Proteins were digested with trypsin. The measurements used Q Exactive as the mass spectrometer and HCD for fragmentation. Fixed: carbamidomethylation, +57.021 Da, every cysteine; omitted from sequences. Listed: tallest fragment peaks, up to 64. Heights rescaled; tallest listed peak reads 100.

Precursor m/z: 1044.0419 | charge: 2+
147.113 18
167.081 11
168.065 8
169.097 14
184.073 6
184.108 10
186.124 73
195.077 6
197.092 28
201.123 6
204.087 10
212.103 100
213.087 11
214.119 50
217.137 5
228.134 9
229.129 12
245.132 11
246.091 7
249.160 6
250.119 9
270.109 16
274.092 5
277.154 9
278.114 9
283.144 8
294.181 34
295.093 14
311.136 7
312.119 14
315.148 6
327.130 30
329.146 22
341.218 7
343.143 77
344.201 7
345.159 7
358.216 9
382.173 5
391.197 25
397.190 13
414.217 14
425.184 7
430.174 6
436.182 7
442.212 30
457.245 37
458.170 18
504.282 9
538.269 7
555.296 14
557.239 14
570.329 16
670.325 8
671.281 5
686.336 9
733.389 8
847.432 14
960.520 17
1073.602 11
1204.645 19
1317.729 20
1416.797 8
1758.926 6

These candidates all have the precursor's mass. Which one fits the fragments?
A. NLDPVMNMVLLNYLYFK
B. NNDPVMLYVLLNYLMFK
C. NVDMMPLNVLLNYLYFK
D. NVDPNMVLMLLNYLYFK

Option: D; peptide: NVDPNMVLMLLNYLYFK. Ion matches (b and y): 10 for A, 4 for B, 11 for C and 15 for D.

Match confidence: firm, 99%
Fragment ions: y1 = 147.113, a2 = 186.124, b2-NH3 = 197.092, b2 = 214.119, y2-NH3 = 277.154, y2 = 294.181, b3-H2O = 311.136, b3-NH3 = 312.119, int. DPN = 327.130, b3 = 329.146, int. LLN = 341.218, int. PNM = 343.143, int. MVL = 344.201, int. NMV = 345.159, int. LML = 358.216, int. LNY = 391.197, int. PNMV = 442.212, y3 = 457.245, int. DPNM = 458.170, int. LLNY = 504.282, int. PNMVL = 555.296, y4 = 570.329, b6 = 671.281, int. PNMVLM = 686.336, y5 = 733.389, y6 = 847.432, y7 = 960.520, y8 = 1073.602, y9 = 1204.645, y10 = 1317.729, y11 = 1416.797, y14 = 1758.926